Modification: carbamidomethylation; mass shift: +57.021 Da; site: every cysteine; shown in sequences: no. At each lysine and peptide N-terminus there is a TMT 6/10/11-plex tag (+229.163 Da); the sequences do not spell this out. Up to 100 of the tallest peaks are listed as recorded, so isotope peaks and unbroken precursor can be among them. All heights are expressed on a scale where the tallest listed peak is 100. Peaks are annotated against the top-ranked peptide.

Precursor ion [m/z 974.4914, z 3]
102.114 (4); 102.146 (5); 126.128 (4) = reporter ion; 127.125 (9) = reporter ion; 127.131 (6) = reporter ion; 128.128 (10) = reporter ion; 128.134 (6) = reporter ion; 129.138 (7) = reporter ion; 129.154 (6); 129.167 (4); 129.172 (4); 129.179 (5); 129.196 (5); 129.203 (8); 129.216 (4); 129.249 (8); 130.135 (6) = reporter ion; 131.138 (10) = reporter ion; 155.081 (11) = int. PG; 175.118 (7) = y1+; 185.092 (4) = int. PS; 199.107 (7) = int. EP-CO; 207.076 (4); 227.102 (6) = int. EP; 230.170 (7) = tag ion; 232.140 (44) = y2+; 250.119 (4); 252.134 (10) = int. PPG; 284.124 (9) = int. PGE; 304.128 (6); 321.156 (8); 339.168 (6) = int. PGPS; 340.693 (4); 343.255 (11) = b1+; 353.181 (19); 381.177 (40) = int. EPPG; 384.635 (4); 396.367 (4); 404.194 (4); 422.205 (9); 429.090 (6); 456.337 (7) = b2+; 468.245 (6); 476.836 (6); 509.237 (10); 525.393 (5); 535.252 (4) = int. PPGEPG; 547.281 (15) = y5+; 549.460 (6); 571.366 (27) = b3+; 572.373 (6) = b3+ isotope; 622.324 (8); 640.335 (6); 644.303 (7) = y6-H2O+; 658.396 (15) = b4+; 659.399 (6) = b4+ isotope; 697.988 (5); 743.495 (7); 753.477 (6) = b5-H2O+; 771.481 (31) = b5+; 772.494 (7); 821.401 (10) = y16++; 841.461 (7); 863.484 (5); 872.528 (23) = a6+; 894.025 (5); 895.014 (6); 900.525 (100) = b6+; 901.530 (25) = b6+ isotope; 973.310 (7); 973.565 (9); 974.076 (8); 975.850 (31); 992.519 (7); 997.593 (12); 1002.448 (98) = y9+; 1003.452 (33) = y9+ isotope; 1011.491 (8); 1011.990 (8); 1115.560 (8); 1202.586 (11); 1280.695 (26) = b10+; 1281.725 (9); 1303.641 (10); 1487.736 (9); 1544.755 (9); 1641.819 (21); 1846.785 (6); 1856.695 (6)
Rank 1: LLDSLEPPGEPGPSTSIPENDTVDGR, probability 0.99
Precursor mass error: +0.7 ppm
Explained intensity: 63%
Bond coverage: 11 of 25
Protein's organism: Rattus norvegicus
Observed mass: 2920.452 Da

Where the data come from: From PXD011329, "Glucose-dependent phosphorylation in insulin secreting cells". Taxon: Rattus norvegicus. Recorded for this sample: strain: INS-1E; material: cell lysate; medium: Krebs-Ringer bicarbonate HEPES buffer; multiplexed conditions: high glucose 16.7 mM and low glucose 2.5 mM at 5, 30 and 60 min. The peptides come from proteins digested with trypsin. The mass spectrometer was LTQ Orbitrap Elite.